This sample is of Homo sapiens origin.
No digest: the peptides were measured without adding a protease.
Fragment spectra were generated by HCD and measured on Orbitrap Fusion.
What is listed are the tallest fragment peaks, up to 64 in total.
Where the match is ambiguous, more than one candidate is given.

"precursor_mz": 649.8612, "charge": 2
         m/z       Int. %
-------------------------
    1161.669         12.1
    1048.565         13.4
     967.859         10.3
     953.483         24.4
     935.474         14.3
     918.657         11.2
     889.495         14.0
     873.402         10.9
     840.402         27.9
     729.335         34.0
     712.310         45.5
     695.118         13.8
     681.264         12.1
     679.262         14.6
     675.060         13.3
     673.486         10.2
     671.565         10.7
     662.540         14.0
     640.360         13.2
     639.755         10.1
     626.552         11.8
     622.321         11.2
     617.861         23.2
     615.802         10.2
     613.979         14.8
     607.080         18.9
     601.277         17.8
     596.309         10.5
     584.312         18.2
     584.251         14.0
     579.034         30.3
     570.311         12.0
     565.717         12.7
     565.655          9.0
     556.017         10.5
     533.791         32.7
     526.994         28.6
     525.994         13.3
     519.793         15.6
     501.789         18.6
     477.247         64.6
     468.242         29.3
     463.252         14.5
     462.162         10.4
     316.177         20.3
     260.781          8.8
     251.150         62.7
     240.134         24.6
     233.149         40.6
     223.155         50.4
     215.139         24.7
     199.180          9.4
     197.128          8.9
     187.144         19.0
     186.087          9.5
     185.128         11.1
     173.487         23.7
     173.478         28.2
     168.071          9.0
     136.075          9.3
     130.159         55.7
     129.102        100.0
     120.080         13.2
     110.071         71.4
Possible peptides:
  HLM[+15.9949]EGQKIITL	near certain, 99%
PTMs: oxidation on M3
Molecular formula: C57H99N15O17S
Calculated mass: 1297.7064 Da
Mass error: +1.1 ppm
Explained intensity: 42%
Precursor neutral mass: 1297.708 Da
Stretches of unproven order: M3-G5
What each peak is: 110.071 (H immonium), 477.247 (b8^2), 251.150 (b2), 223.155 (a2), 712.310 (b6), 233.149 (y2), 533.791 (b9^2), 468.242 (b8-H2O^2), 840.402 (b7), 215.139 (y2-H2O), 953.483 (b8), 617.861 (parent-CH4SO^2), 584.312 (b10^2), 935.474 (b8-H2O), 584.251 (b5), 1048.565 (y9), 1161.669 (y10), 462.162 (int(M[+15.9949]EGQ))